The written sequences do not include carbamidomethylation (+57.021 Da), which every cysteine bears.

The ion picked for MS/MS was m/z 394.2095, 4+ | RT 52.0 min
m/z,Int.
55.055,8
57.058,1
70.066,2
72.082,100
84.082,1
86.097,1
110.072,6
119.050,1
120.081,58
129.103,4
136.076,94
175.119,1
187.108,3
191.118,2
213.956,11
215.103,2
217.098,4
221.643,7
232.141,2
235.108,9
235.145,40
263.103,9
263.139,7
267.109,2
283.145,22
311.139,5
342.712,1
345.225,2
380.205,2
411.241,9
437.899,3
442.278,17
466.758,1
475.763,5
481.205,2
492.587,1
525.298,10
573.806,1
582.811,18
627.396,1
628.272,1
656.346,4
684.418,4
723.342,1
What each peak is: imm(P) (70.07); imm(V) (72.08); imm(K-NH3) (84.08); imm(L/I) (86.10); imm(H) (110.07); imm(F) (120.08); imm(Y) (136.08); y1 (175.12); internal-DV-CO (187.11); internal-DV (215.10); y4²⁺ (221.64); y2 (232.14); internal-FD-CO (235.11); a2 (235.15); internal-FD (263.10); b2 (263.14); internal-EH (267.11); internal-YF-CO (283.15); internal-YF (311.14); y7²⁺ (342.71); y3 (345.23); internal-HGGK (380.21); y8²⁺ (411.24); y12³⁺ (437.90); y4 (442.28); y9-H2O²⁺ (466.76); y9²⁺ (475.76); internal-DVEH (481.21); y10²⁺ (525.30); y11-H2O²⁺ (573.81); y11²⁺ (582.81); y6 (627.40); y12²⁺ (656.35); y7 (684.42)
Sequence: VYFDVEHGGKPLGR, probability 99%
Mods: none | Chemical formula: C72H108N20O20 | Monoisotopic mass: 1572.8049 Da | Mass error: +2.5 ppm | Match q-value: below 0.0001 | Organism: Cryptococcus neoformans

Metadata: The biological material was derived from Cryptococcus neoformans VNI. The sample: strain: clinical isolate 2807 (VNI); material: cytoplasmic protein extract of yeast cells; medium: minimal medium. Cleavage enzyme: trypsin. Spectrometer: Q Exactive HF.